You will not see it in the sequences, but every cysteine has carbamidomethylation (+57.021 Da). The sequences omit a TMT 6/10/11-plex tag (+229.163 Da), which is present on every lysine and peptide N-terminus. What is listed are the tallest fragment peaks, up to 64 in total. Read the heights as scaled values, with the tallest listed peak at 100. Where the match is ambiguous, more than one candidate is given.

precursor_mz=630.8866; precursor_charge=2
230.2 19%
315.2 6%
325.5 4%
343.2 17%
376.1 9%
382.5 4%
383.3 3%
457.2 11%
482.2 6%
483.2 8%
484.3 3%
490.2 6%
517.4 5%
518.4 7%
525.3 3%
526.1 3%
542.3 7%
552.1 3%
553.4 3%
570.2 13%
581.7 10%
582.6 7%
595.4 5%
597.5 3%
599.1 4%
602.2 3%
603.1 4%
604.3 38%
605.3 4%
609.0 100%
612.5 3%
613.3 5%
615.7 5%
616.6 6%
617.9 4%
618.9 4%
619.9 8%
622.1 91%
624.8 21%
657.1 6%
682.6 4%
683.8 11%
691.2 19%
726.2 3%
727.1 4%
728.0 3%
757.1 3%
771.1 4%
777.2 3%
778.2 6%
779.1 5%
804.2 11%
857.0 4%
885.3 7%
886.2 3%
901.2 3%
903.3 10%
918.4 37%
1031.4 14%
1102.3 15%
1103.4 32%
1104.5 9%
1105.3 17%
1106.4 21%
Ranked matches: {"INLSNNK": 0.98}
PTMs: only the fixed ones
Chemical formula: C49[13C]8H99N13[15N]2O16
Theoretical neutral mass: 1259.7603 Da
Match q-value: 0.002
Source protein: Slit homolog 1 protein (Slit1, Q80TR4)
Species: Mus musculus
Observed mass: 1259.759 Da
Residues the ladder does not order: none
Annotated peaks:
315.2	a1
343.2	b1
376.1	y1
457.2	b2
490.2	y2
542.3	a3
552.1	b3-H2O
553.4	b3-NH3
570.2	b3
604.3	y3
605.3	y3+i
622.1	parent-H2O^2
691.2	y4
804.2	y5
885.3	b6
886.2	b6+i
918.4	y6

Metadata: Source species: Mus musculus. The protein sample was treated with trypsin for digestion. Fragmentation | CID. Fragment masses are of low resolution, good to about 0.5 m/z.